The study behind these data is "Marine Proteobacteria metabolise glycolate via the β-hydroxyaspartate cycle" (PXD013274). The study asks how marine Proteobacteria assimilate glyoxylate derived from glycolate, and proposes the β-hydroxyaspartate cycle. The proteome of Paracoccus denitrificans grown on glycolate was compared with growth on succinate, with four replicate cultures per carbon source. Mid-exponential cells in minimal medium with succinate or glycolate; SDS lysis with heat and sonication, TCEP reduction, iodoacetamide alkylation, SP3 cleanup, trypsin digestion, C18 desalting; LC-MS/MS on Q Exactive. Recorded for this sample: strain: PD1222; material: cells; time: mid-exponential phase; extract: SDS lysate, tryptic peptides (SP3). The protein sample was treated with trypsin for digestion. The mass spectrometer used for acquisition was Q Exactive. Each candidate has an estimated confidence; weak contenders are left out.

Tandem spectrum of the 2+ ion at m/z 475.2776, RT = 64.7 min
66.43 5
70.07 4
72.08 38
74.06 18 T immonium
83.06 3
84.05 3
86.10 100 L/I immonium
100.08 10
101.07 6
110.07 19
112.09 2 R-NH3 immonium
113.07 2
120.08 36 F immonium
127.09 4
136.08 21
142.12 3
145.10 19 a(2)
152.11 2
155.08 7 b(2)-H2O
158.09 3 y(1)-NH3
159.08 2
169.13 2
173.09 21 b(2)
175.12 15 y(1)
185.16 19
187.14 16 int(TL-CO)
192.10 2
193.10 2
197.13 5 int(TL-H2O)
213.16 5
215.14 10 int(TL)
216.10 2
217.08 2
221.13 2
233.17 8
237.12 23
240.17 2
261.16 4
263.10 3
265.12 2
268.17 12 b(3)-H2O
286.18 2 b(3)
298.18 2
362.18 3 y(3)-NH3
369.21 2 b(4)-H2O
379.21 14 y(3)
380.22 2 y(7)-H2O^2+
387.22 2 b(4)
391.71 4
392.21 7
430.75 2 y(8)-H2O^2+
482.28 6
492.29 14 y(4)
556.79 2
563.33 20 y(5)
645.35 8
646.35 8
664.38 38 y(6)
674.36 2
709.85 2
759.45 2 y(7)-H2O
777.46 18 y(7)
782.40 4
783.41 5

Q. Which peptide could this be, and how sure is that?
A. ATLTALGFR (confidence 0.99)